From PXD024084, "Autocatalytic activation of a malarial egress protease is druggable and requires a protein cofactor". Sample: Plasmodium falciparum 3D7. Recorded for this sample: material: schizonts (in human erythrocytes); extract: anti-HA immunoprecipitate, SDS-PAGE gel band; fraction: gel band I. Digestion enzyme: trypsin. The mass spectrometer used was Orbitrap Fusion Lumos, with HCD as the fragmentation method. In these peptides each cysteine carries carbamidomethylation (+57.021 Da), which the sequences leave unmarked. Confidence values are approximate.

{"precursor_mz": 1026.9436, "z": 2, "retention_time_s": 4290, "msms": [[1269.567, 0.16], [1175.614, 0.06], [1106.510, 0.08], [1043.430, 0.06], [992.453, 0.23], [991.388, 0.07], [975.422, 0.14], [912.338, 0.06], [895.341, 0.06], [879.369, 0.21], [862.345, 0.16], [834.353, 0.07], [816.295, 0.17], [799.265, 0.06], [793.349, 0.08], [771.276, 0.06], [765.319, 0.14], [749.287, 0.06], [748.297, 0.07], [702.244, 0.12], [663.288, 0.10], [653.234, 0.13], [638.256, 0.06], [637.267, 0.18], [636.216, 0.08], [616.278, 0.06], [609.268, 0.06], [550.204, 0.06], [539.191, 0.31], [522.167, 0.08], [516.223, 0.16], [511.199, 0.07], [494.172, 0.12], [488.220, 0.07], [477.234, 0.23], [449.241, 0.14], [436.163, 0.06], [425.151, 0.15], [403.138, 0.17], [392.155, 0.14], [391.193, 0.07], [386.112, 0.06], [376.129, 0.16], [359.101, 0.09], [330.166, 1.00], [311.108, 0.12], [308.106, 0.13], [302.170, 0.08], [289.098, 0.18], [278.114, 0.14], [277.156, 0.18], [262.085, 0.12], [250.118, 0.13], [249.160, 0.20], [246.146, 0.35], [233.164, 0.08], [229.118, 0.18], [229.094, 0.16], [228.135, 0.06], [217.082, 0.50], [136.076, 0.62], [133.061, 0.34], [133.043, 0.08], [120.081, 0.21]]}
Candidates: {"TDLFCQNINYM[Oxidation]NNYLN": "very strong"}
Modified residues: oxidation on M11; Calculated monoisotopic mass: 2051.8717 Da; Precursor error: +0.5 ppm; Intensity explained: 79%; Bonds covered: 11 of 15; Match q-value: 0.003; Neutral mass: 2051.873 Da; Peptide ends: one end was not made by the enzyme
Ion assignments: 120.081 -> imm. F | 133.043 -> imm. C(cam) | 133.061 -> y1 | 136.076 -> imm. Y | 217.082 -> b2 | 228.135 -> y2-H2O | 229.094 -> NN internal | 229.118 -> y2-NH3 | 246.146 -> y2 | 249.160 -> YL-CO internal | 250.118 -> NY-CO internal | 262.085 -> M[Oxidation]N internal | 277.156 -> YL internal | 278.114 -> NY internal | 289.098 -> CQ internal | 302.170 -> a3 | 308.106 -> FC internal | 311.108 -> YM[Oxidation] internal | 330.166 -> b3 | 376.129 -> M[Oxidation]NN internal | 392.155 -> NNY internal | 403.138 -> CQN internal | 425.151 -> NYM[Oxidation] internal | 436.163 -> FCQ internal | 449.241 -> a4 | 477.234 -> b4 | 516.223 -> CQNI internal | 539.191 -> NYM[Oxidation]N internal | 609.268 -> a5 | 637.267 -> b5 | 748.297 -> b6-NH3 | 765.319 -> b6 | 862.345 -> b7-NH3 | 879.369 -> b7 | 975.422 -> b8-NH3 | 992.453 -> b8 | 1106.510 -> b9 | 1269.567 -> b10